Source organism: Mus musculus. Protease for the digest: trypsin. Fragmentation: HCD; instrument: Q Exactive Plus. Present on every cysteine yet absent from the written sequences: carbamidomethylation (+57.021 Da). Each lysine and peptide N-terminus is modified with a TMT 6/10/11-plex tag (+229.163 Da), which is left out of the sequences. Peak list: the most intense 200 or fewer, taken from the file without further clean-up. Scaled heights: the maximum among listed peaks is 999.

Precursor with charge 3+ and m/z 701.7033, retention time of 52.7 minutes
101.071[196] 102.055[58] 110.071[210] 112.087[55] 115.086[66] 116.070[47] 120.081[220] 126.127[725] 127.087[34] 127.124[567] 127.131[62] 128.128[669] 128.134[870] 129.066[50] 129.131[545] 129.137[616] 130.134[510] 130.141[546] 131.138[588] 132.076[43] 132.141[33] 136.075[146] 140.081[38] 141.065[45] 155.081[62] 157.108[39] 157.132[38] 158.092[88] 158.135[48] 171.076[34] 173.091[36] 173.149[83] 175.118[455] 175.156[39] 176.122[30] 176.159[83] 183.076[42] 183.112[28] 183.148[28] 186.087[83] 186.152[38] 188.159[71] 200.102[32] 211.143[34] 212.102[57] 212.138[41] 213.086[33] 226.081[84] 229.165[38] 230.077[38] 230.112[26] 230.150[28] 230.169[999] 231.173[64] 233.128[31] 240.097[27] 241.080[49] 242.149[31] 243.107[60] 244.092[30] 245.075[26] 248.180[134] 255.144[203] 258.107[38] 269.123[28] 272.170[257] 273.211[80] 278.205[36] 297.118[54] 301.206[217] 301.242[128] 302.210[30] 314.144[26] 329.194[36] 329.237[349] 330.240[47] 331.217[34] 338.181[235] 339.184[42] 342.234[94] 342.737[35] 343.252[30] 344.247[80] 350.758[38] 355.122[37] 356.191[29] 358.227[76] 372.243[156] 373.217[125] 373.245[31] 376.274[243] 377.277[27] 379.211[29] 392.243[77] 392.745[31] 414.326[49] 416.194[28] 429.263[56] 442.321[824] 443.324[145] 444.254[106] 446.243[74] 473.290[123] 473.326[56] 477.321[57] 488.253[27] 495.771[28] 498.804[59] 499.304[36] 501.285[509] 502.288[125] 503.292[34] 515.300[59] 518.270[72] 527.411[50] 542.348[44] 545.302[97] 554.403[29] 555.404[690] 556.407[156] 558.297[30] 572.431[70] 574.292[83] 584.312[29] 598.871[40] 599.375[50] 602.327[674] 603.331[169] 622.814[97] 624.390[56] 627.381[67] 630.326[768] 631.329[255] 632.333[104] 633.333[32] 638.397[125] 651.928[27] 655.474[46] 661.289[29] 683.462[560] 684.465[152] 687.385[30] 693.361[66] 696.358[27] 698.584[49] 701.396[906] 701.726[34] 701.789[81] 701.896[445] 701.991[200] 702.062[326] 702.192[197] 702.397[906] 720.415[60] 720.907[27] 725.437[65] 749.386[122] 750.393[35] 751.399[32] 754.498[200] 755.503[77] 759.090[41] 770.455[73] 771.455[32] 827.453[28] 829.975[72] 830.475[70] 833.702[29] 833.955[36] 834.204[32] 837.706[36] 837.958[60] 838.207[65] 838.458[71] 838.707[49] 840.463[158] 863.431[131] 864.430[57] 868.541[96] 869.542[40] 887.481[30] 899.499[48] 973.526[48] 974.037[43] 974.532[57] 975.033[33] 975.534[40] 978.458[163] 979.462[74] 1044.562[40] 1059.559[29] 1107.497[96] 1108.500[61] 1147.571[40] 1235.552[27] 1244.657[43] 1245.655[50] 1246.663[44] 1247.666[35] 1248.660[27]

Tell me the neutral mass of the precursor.
With 1.00728 as the proton mass, (m/z − 1.00728) × 3 = 2102.088 Da.

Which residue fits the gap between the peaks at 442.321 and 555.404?
A gap of 113.083 fits leucine or isoleucine (L/I), residue mass 113.084.

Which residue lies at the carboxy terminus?
R = arginine.

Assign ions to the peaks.
175.12 (y1), 272.17 (y2), 373.22 (y3), 444.25 (y4), 545.30 (y5), 602.33 (y6), 749.39 (y7), 863.43 (y8), 978.46 (y9), 1107.50 (y10), 1235.55 (y11), 329.24 (b1), 442.32 (b2), 555.40 (b3), 683.46 (b4), 754.50 (b5), 868.54 (b6), 157.11 (y1-H2O), 158.09 (y1-NH3), 255.14 (y2-NH3), 356.19 (y3-NH3), 584.31 (y6-H2O), 301.24 (a1), 414.33 (a2), 527.41 (a3), 155.08 (internal TA-H2O), 173.09 (internal TA), 186.09 (internal AN), 200.10 (internal QA), 212.10 (internal GTA-H2O), 230.08 (internal DN), 230.11 (internal GTA), 240.10 (internal QE-H2O), 242.15 (internal IQ), 243.11 (internal NQ), 245.08 (internal ED), 258.11 (internal QE), 314.14 (internal QAN), 101.07 (imm Q), 102.06 (imm E), 112.09 (imm R-NH3), 120.08 (imm F), 230.17 (intact tag), 126.13 (reporter), 127.12 (reporter), 127.13 (reporter), 128.13 (reporter), 128.13 (reporter), 129.13 (reporter), 129.14 (reporter), 130.13 (reporter), 130.14 (reporter), 131.14 (reporter), 132.14 (reporter isotope), 176.12 (y1 isotope), 231.17 (intact tag isotope), 330.24 (b1 isotope), 443.32 (b2 isotope), 556.41 (b3 isotope), 603.33 (y6 isotope), 684.47 (b4 isotope), 750.39 (y7 isotope), 751.40 (y7 2nd isotope), 755.50 (b5 isotope), 864.43 (y8 isotope), 869.54 (b6 isotope), 979.46 (y9 isotope), 1108.50 (y10 isotope)

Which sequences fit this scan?
#1 VLIQANQEDNFGTATPR - 0.99

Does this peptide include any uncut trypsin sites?
Missed sites: 0.

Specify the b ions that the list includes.
b1, b2, b3, b4, b5 and b6.

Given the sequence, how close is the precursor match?
Error -3.7 ppm vs. calculated m/z 701.7059.